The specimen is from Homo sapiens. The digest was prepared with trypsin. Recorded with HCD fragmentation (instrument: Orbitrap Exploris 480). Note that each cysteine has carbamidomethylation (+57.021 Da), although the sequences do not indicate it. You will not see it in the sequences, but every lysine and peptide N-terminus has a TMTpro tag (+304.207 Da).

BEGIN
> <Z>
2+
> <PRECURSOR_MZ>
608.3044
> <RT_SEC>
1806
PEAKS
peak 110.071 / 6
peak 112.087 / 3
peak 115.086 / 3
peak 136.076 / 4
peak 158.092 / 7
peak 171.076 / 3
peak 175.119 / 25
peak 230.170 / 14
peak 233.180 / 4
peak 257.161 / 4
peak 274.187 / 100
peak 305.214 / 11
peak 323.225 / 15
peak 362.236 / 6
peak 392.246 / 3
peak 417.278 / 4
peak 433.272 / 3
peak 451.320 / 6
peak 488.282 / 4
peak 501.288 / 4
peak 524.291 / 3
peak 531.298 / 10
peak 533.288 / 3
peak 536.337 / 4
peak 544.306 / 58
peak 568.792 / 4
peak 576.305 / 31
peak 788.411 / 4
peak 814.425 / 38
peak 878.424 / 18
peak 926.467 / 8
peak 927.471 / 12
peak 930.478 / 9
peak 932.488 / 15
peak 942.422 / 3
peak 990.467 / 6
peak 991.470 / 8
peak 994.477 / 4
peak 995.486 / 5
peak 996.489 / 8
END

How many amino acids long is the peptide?
Peptide length = 7 residues.

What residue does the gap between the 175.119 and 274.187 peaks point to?
The gap amounts to 99.068; the matching residue is valine (V) at residue mass 99.068.

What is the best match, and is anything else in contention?
M(+15.99)M(+15.99)EVDVR
Confidence in the match: firm

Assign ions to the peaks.
175.119 = y1, 274.187 = y2, 488.282 = y4, 942.422 = b5, 158.092 = y1-NH3, 257.161 = y2-NH3, 878.424 = b5-CH4SO, 576.305 = p-CH4SO^2+, 112.087 = Imm-R-NH3, 305.214 = intact tag

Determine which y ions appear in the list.
y1, y2 and y4.